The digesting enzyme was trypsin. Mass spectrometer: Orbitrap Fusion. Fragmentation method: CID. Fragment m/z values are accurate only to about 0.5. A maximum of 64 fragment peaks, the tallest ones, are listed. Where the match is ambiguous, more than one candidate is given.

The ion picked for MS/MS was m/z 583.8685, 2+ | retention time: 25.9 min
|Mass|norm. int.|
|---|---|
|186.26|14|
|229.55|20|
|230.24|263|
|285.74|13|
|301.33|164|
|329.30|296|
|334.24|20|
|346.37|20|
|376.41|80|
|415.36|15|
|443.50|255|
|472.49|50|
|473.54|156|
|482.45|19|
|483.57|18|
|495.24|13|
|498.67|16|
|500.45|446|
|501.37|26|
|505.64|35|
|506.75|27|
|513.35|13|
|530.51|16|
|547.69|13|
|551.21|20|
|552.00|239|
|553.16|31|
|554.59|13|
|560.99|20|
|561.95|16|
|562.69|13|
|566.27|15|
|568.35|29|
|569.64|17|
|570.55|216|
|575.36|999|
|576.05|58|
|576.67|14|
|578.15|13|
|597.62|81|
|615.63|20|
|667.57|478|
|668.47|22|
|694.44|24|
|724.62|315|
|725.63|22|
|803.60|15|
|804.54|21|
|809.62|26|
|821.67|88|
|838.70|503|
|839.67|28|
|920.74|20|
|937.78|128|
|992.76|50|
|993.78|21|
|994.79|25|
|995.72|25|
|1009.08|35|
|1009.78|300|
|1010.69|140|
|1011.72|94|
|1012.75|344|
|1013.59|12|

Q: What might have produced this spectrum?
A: [+229.1629]-VNGPPPK[+229.1629] (confidence 0.99)

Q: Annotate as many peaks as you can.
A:
- 575.36: parent-H2O²⁺
- 838.70: y6
- 667.57: y4
- 500.45: b3
- 724.62: y5
- 329.30: b1
- 443.50: b2
- 570.55: y3
- 301.33: a1
- 473.54: y2
- 821.67: y6-NH3
- 597.62: b4
- 376.41: y1
- 472.49: a3
- 839.67: y6 isotope
- 501.37: b3 isotope
- 694.44: b5
- 725.63: y5 isotope
- 668.47: y4 isotope